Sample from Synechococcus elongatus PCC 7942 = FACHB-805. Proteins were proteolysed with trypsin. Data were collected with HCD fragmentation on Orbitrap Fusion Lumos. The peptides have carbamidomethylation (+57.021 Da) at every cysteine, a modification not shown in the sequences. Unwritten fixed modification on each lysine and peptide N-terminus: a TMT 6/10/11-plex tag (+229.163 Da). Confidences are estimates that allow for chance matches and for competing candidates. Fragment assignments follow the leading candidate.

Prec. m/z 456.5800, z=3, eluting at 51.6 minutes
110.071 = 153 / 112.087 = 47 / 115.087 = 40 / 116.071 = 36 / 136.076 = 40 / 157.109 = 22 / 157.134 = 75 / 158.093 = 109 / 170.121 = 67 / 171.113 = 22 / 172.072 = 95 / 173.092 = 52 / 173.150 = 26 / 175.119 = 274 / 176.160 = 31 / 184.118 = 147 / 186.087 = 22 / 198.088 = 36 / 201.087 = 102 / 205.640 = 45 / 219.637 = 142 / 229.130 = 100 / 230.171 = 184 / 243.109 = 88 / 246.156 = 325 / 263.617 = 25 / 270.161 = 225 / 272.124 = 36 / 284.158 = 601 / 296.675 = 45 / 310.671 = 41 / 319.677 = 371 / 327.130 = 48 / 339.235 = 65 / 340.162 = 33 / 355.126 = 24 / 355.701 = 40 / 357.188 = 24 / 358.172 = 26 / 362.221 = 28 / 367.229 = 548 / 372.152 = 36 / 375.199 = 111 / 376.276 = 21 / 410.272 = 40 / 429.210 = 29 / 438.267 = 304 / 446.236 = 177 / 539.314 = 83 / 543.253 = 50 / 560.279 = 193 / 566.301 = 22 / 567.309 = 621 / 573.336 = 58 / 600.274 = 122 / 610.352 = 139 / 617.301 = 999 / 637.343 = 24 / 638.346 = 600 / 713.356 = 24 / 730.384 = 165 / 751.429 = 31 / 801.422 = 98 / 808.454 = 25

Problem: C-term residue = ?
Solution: It is arginine (R).

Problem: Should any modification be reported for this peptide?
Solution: No modifications to list.

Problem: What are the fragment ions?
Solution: 110.071 (immonium H); 112.087 (immonium R-NH3); 157.109 (y1-H2O); 158.093 (y1-NH3); 171.113 (internal IG); 172.072 (internal GN); 173.092 (internal AE-CO); 175.119 (y1); 184.118 (b1 2+); 186.087 (internal NA); 201.087 (internal AE); 219.637 (b2 2+); 229.130 (y2-NH3); 230.171 (tag ion); 243.109 (internal GNA); 246.156 (y2); 272.124 (internal AEA); 284.158 (b3 2+); 310.671 (b4-H2O 2+); 319.677 (b4 2+); 339.235 (a1); 357.188 (y3-H2O); 358.172 (y3-NH3); 367.229 (b1); 372.152 (internal GNAE); 375.199 (y3); 410.272 (a2); 429.210 (y4-NH3); 438.267 (b2); 446.236 (y4); 539.314 (a3); 543.253 (y5-NH3); 560.279 (y5); 567.309 (b3); 600.274 (y6-NH3); 610.352 (a4); 617.301 (y6); 638.346 (b4); 713.356 (y7-NH3); 730.384 (y7); 751.429 (b5); 801.422 (y8); 808.454 (b6)

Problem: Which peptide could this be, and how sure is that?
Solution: HAEAIGNAEAR [firm, 99%]

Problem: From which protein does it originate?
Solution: Phosphoglycerate mutase (Synpcc7942_1516, Q31N23), residues 8 to 18.